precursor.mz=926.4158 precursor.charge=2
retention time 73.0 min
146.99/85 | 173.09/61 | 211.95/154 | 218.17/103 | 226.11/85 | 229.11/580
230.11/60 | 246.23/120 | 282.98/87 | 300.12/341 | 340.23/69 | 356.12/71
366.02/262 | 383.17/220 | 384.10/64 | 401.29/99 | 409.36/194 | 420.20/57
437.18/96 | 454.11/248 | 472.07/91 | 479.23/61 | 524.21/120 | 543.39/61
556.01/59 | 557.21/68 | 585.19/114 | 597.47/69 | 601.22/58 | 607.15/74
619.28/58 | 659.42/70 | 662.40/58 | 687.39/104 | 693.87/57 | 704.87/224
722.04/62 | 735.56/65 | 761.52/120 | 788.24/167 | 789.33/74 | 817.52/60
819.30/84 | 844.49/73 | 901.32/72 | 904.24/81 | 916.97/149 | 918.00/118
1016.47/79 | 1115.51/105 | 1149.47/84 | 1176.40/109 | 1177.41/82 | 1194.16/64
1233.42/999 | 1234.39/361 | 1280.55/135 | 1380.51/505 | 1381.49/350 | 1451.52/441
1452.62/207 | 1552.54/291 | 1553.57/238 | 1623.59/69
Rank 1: NNATAFGC(+57.02)DLTYDYVK
How sure: confident, 99%
PTMs: carbamidomethylation on C8; Molecular formula: C81H118N20O28S; Matched intensity: 66%; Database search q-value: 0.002
Peak annotations: y_1 146.99, b_2-NH3 211.95, b_2 229.11, y_2 246.23, b_3-NH3 282.98, b_3 300.12, b_4-H2O 383.17, b_5-H2O 454.11, b_5 472.07, y_4 524.21, b_6-H2O 601.22, b_6 619.28, y_5 687.39, y_6 788.24, y_6 M+1 789.33, b_8-NH3 819.30, y_7 901.32, y_8 1016.47, y_9 1176.40, y_9 M+1 1177.41, y_10 1233.42, y_10 M+1 1234.39, y_11 1380.51, y_11 M+1 1381.49, y_12 1451.52, y_12 M+1 1452.62, y_13 1552.54, y_13 M+1 1553.57, y_14 1623.59

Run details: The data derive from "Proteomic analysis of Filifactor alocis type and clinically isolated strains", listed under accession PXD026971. Sample organism: Filifactor alocis. Experimental condition: material: cells; medium: fastidious anaerobe agar; time: 3 days; extract: tryptic digest (PreOmics iST). The proteins were cleaved with trypsin. Instrument: Orbitrap Fusion; fragmentation: HCD. Low-resolution MS/MS; allow 0.5 m/z on fragment masses.